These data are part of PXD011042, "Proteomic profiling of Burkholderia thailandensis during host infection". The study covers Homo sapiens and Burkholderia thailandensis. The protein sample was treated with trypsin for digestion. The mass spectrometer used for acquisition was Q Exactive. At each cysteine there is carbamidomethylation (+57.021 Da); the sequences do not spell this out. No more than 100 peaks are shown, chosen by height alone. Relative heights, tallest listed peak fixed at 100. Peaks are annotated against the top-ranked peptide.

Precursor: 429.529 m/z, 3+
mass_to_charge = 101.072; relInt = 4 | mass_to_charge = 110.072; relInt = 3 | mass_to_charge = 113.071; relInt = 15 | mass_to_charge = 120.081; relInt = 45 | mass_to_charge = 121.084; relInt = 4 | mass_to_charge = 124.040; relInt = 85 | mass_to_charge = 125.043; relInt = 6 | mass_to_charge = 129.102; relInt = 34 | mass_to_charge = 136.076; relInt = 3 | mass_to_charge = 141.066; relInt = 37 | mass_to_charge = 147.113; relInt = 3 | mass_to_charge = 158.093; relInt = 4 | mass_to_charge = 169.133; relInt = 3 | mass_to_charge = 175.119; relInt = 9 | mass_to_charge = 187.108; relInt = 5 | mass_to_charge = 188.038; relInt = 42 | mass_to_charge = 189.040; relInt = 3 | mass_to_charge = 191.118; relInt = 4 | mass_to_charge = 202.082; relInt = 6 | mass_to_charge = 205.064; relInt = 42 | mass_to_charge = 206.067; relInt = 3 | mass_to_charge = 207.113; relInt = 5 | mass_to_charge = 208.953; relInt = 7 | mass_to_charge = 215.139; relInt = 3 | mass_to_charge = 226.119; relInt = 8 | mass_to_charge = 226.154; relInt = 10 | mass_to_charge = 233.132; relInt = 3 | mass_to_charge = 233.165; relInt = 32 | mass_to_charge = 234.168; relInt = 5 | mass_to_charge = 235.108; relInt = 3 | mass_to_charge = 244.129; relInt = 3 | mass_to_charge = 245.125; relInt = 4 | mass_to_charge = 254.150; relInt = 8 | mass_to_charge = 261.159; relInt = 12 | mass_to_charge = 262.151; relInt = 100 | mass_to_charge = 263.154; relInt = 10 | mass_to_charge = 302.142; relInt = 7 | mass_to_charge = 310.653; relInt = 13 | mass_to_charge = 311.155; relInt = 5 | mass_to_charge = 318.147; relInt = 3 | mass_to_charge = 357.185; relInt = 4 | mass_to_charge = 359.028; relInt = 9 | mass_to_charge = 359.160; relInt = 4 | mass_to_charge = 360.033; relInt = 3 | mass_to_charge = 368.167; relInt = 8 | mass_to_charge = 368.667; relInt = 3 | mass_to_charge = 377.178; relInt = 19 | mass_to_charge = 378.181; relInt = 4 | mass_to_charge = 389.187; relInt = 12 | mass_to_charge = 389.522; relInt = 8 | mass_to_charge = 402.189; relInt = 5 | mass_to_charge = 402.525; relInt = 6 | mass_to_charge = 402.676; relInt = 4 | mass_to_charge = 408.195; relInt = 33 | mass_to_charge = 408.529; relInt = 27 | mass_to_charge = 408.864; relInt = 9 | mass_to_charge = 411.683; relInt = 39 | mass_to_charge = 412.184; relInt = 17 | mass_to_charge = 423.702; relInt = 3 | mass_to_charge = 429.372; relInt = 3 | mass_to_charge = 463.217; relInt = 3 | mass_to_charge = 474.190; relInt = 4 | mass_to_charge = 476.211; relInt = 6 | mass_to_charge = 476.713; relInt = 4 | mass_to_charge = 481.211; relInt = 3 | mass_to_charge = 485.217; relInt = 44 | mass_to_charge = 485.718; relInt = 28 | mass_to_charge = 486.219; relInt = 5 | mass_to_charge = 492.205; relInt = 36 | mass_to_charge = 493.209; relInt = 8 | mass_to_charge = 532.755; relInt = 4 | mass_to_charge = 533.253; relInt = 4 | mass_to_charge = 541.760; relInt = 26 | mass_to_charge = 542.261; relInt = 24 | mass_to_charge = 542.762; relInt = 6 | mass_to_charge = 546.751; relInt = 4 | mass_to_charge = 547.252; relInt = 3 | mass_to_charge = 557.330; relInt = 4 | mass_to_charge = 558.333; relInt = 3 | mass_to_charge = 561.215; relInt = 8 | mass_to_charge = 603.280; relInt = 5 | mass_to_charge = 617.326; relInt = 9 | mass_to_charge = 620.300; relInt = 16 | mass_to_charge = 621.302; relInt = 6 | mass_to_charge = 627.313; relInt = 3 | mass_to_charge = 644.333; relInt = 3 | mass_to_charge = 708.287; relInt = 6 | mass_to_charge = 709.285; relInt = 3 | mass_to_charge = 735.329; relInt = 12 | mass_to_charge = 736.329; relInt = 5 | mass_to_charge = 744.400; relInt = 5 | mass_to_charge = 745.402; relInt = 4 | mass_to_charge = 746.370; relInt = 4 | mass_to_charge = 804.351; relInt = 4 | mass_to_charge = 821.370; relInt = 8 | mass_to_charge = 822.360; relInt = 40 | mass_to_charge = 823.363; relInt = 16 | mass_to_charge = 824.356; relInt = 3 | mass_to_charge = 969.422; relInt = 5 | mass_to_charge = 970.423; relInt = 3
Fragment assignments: 120.081 F immonium, 121.084 F immonium+i, 141.066 b2-CH4SO, 158.093 y1-NH3, 175.119 y1, 205.064 b2, 206.067 b2+i, 207.113 int FS-CO, 233.165 int LF-CO, 234.168 int LF-CO+i, 235.108 int FS, 244.129 int DK, 245.125 y2-NH3, 254.150 b3-CH4SO, 261.159 int LF, 262.151 y2, 263.154 y2+i, 302.142 y5-NH3^2, 310.653 y5^2, 311.155 y5^2+i, 318.147 b3, 359.160 y6-H2O^2, 368.167 y6^2, 368.667 y6^2+i, 377.178 y3, 378.181 y3+i, 389.187 b7-H2O^2, 402.676 y7-H2O^2, 408.195 p-CH4SO^3, 408.529 p-CH4SO^3+i, 408.864 p-CH4SO^3+2i, 411.683 y7^2, 412.184 y7^2+i, 463.217 int LFSD, 474.190 y4-H2O, 476.211 y8-H2O^2, 476.713 y8-H2O^2+i, 485.217 y8^2, 485.718 y8^2+i, 486.219 y8^2+2i, 492.205 y4, 493.209 y4+i, 532.755 y9-H2O^2, 533.253 y9-H2O^2+i, 541.760 y9^2, 542.261 y9^2+i, 542.762 y9^2+2i, 603.280 b6-CH4SO, 620.300 y5, 621.302 y5+i, 735.329 y6, 736.329 y6+i, 804.351 y7-H2O, 822.360 y7, 823.363 y7+i, 969.422 y8, 970.423 y8+i
Proposed sequence: GM(+15.99)LFSDKDDSR 99%
Calculated monoisotopic mass: 1285.5609 Da; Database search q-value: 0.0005; Protein's organism: Burkholderia thailandensis; Neutral mass: 1285.565 Da